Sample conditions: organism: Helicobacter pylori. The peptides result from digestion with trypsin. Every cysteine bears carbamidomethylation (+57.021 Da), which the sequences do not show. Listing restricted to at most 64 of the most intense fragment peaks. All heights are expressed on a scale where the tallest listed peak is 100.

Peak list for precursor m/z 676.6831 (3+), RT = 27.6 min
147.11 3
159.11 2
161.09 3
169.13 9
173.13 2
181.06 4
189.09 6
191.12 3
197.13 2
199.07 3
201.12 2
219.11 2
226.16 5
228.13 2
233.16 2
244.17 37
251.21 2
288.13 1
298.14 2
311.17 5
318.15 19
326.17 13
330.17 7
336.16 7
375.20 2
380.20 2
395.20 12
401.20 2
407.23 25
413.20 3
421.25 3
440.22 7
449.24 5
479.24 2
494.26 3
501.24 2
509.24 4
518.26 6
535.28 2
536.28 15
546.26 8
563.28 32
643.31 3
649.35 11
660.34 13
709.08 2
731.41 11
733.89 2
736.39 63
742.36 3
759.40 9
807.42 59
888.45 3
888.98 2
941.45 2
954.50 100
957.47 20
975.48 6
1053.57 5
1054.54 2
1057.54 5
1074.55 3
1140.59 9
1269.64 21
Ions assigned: y1+ = 147.11 | y2+ = 244.17 | y3+ = 407.23 | y4+ = 536.28 | y5+ = 649.35 | y6+ = 736.39 | y7+ = 807.42 | y8+ = 954.50 | y9+ = 1053.57 | y10+ = 1140.59 | y11+ = 1269.64 | b2+ = 189.09 | b3+ = 336.16 | b4+ = 449.24 | b5+ = 563.28 | b6+ = 660.34 | b7+ = 759.40 | b8+ = 888.45 | b9+ = 975.48 | b10+ = 1074.55 | y2-H2O+ = 226.16 | y4-H2O+ = 518.26 | b3-H2O+ = 318.15 | b5-NH3+ = 546.26 | b6-NH3+ = 643.31 | b9-H2O+ = 957.47 | b10-NH3+ = 1057.54 | a2+ = 161.09 | a4+ = 421.25 | a7+ = 731.41 | PV-CO internal = 169.13 | SL-CO internal = 173.13 | FA-CO internal = 191.12 | PV internal = 197.13 | SL internal = 201.12 | FA internal = 219.11 | IN internal = 228.13 | NPV internal = 311.17 | PVE internal = 326.17 | SLE internal = 330.17 | FIN internal = 375.20 | ASLE internal = 401.20 | PVES internal = 413.20 | NPVE internal = 440.22
Likeliest peptide: TSFINPVESVFASLEYPK
Match confidence: 0.99
PTMs: none
Monoisotopic mass: 2027.0252 Da
Precursor mass error: +1.1 ppm
Explained intensity: 92%
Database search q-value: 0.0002
Neutral mass: 2027.027 Da
Residues whose order the peaks leave open: T1-S2